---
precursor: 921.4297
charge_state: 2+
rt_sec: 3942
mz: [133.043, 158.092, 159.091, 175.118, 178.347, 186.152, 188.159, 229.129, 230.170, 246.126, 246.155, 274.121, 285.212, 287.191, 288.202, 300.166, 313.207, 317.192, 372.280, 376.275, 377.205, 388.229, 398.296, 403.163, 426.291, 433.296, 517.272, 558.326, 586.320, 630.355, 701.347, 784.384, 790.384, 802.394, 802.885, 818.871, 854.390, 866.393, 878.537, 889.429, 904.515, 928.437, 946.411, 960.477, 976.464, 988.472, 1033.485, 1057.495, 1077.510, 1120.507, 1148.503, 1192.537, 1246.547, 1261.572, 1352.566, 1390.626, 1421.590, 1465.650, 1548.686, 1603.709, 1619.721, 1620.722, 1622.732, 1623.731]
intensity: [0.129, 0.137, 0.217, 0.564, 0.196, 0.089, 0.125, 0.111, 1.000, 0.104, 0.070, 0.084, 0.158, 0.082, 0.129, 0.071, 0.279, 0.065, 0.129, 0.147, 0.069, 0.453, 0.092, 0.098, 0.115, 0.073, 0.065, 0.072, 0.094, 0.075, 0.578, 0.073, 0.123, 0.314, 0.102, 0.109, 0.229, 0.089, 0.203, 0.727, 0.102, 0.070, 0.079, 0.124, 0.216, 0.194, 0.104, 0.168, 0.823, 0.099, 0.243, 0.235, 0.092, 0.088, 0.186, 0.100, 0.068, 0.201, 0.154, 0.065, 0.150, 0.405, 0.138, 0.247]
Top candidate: (tmt)-M(ox)LC(cam)DTWC(cam)IEAAAR, firm
Chemical formula: C74[13C]4H125N20[15N]O24S3; Mass error: -1.3 ppm; Intensity explained: 61%; Source protein: Very long-chain specific acyl-CoA dehydrogenase, mitochondrial (ACADVL, P49748); Protein positions: 601-613; Organism: Homo sapiens
Ion assignments:
intact tag	230.170
y_9	1077.510
p-64^2	889.429
b_4-64	701.347
y_1	175.118
y_4	388.229
b_5-64	802.394
b_7-64	1148.503
y_10	1192.537
W immonium	159.091
y_8	976.464
y_12	1465.650
b_6-64	988.472
y_11	1352.566
y_1-17	158.092
C(cam) immonium	133.043
y_7	790.384
b_2-64	426.291
y_2-17	229.129
b_9-64	1390.626
int. C(cam)IE	403.163
b_3-64	586.320
b_5	866.393
y_6	630.355
y_3-17	300.166
y_2	246.155
b_1	377.205
y_5	517.272
y_3	317.192

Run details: Species in the dataset: Homo sapiens and Mus musculus. Conditions of this sample: material: patient-derived xenograft tumor; clinical group: ER-positive breast cancer; fraction: 04. The enzyme used for digestion was trypsin. The spectra come from LTQ Orbitrap, and fragmentation was by HCD.